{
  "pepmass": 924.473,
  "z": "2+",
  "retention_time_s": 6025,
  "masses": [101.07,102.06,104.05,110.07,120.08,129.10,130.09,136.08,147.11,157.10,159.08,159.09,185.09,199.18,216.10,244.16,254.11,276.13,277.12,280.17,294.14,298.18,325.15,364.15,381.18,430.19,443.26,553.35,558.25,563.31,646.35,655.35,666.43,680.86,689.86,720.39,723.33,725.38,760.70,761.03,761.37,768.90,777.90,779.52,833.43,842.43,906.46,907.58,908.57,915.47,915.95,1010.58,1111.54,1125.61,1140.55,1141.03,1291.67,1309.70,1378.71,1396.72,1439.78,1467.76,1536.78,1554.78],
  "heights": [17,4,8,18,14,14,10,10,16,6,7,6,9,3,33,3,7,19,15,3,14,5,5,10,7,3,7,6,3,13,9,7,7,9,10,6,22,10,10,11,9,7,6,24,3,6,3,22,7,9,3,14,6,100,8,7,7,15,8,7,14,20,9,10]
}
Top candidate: PSIVRLLQCDPSSASQF, probability 0.99
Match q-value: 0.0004; Neutral mass: 1846.931 Da; Peptide ends: one end was not made by the enzyme
Ions assigned: b10 at 1125.61 | internal-SQ at 216.10 | b7 at 779.52 | y7 at 723.33 | b8 at 907.58 | b14 at 1467.76 | y2-H2O at 276.13 | Imm-Q at 101.07 | b12 at 1309.70 | y2-NH3 at 277.12 | y2 at 294.14 | b9 at 1010.58 | Imm-F at 120.08 | b10^2+ at 563.31 | b14-H2O^2+ at 725.38 | b15 at 1554.78 | y3-NH3 at 364.15 | b13-H2O^2+ at 689.86 | b12-H2O^2+ at 646.35 | b2 at 185.09 | b15-H2O at 1536.78 | p-H2O^2+ at 915.47 | b13-H2O at 1378.71 | b12^2+ at 655.35 | internal-SA at 159.08 | b12-H2O at 1291.67 | b13 at 1396.72 | b6 at 666.43 | b15-H2O^2+ at 768.90 | y3 at 381.18 | b5 at 553.35 | a2 at 157.10 | b15^2+ at 777.90 | b3 at 298.18 | internal-PSSAS at 430.19 | internal-PSSASQ at 558.25 | p-NH3^2+ at 915.95 | b16-NH3^2+ at 833.43 | b3-H2O at 280.17

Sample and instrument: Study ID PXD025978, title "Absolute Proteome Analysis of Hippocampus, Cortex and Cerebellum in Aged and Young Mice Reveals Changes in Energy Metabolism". This sample is of Mus musculus origin. Recorded for this sample: strain: C57BL/10J; extract: SDS lysate, MED FASP LysC and trypsin digest. The digesting enzyme was trypsin. Precursors were fragmented using HCD; instrument: Q Exactive HF.